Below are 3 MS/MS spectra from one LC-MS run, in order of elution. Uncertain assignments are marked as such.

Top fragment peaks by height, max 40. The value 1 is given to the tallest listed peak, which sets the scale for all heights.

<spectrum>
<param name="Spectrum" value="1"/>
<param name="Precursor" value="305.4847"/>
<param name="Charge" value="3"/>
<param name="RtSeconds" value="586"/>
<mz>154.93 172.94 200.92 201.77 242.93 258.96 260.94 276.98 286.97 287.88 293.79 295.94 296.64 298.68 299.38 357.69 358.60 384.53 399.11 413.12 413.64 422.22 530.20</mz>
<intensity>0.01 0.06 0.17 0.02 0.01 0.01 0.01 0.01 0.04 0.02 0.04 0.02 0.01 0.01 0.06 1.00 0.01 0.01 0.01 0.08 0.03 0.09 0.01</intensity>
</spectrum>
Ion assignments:
m/z 357.69: y6²⁺
m/z 422.22: y7²⁺ +E
m/z 200.92: b2 +AE
m/z 413.12: y7-H2O²⁺
m/z 172.94: a2
m/z 299.38: parent-H2O³⁺
Candidate peptides:
1. AEIAMHDK, high, 98%
Mods: none; Elemental formula: C38H63N11O13S; Precursor mass error: -0.5 ppm

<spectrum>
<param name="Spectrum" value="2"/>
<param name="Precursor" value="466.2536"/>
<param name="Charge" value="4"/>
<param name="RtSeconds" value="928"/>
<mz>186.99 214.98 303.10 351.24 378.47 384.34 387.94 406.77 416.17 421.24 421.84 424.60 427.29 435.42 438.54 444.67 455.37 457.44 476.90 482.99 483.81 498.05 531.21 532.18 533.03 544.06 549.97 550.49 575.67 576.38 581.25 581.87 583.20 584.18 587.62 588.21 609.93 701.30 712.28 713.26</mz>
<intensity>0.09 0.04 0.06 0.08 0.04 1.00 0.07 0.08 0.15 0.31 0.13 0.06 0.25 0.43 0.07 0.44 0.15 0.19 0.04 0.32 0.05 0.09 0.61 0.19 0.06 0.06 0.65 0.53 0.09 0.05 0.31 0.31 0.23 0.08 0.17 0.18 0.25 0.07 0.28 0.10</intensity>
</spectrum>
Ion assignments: none
Candidate peptides: no confident match

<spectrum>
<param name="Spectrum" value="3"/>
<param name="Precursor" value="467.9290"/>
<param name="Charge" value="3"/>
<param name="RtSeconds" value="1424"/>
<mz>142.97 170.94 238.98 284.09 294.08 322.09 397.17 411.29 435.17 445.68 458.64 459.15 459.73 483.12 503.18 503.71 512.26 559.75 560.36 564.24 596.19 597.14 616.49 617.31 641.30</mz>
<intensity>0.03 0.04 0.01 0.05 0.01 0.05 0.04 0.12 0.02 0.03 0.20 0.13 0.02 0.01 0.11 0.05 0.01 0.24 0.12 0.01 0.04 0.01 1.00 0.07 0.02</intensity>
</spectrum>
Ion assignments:
m/z 560.36: y5
m/z 445.68: y9²⁺
m/z 503.18: y10²⁺ +D
m/z 559.75: y11²⁺ +L
m/z 616.49: y12²⁺ +L
m/z 411.29: y12³⁺
m/z 170.94: b2 +GI
m/z 284.09: b3 +L
m/z 397.17: b4 +L
m/z 512.26: b5 +D
Candidate peptides:
1. GILLDGSSVAGEKR, medium, 80%
2. GILLDGSSIAGDKR, very low, 10%
More than one peptide fits the precursor and some of the fragments.

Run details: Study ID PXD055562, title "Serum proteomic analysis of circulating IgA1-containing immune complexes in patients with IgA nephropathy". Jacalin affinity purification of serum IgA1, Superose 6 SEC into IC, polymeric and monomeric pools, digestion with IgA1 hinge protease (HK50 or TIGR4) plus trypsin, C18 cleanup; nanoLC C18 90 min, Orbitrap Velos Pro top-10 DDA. Sample details: organism: Homo sapiens; material: blood serum; extract: polymeric IgA1 fraction. Digestion was done with trypsin. Acquisition instrument: LTQ Orbitrap Velos. Fragment tolerance: 0.5 m/z.